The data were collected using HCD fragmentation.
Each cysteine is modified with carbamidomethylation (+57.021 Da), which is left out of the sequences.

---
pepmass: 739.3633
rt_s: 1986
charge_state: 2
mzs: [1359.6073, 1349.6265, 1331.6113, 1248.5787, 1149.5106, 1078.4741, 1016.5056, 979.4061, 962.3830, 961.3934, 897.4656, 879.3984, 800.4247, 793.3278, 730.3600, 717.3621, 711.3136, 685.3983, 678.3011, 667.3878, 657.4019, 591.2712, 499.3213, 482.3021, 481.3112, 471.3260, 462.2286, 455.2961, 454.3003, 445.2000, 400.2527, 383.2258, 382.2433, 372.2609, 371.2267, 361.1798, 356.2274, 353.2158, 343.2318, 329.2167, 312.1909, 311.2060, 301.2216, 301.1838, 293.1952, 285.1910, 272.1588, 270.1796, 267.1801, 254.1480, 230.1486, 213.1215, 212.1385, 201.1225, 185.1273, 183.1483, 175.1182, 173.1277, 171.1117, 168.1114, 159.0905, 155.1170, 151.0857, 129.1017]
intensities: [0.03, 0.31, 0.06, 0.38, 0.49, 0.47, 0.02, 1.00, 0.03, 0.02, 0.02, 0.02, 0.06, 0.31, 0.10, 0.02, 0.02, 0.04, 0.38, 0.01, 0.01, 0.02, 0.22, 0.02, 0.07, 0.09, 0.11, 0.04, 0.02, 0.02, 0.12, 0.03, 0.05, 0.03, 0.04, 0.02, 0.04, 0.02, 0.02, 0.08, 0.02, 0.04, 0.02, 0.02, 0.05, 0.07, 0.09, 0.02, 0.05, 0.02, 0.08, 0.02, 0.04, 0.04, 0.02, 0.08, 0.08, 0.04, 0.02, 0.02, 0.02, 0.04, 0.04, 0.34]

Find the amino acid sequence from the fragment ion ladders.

The precursor, m/z 739.3633 with charge state 2+, has neutral mass 1476.712 Da.

y series, C-terminal residue first, counted from water plus a proton (19.018):
y1 175.1182: +156.1004 = R
y? 361.1798: +186.0616 = a gap that fits W, or A + D, or E + G (order open)
y? 462.2286: +101.0488 = T
y? 591.2712: +129.0426 = E
y? 678.3011: +87.0299 = S
y? 793.3278: +115.0267 = D
y? 979.4061: +186.0783 = W
y? 1078.4741: +99.0680 = V
y? 1149.5106: +71.0365 = A
y? 1248.5787: +99.0681 = V
y? 1349.6265: +101.0478 = T
Spacing between the final y ion and MH+: 128.09 = K

b ladder from the N-terminus, baseline proton = 1.007:
b2 230.1486: +229.1413 = a gap that fits K + T (order open)
b3 329.2167: +99.0681 = V
b4 400.2527: +71.0360 = A
b5 499.3213: +99.0686 = V
b6 685.3983: +186.0770 = W
b7 800.4247: +115.0264 = D
b9 1016.5056: +216.0809 = a gap that fits D + T, or E + S (order open)

Combined: KTVAVWDSET{186.0616}R. These steps give only the mass of each gap.

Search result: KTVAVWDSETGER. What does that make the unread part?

- GE: calculated 186.064, observed 186.0616
The peptide's calculated mass is 1476.721 Da.

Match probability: 99%
Peak identities:
mz,ion
175.1182,y1
361.1798,y3
462.2286,y4
591.2712,y5
678.3011,y6
793.3278,y7
979.4061,y8
1078.4741,y9
1149.5106,y10
1248.5787,y11
1349.6265,y12
230.1486,b2
329.2167,b3
400.2527,b4
499.3213,b5
685.3983,b6
800.4247,b7
1016.5056,b9
445.2000,y4-NH3
961.3934,y8-H2O
962.3830,y8-NH3
1331.6113,y12-H2O
212.1385,b2-H2O
213.1215,b2-NH3
311.2060,b3-H2O
312.1909,b3-NH3
382.2433,b4-H2O
383.2258,b4-NH3
481.3112,b5-H2O
667.3878,b6-H2O
301.2216,a3
372.2609,a4
471.3260,a5
657.4019,a6
730.3600,precursor-H2O²⁺
171.1117,int VA
173.1277,int TV-CO
201.1225,int TV
254.1480,int TVA-H2O
270.1796,int VAV
272.1588,int TVA
371.2267,int TVAV
159.0905,imm W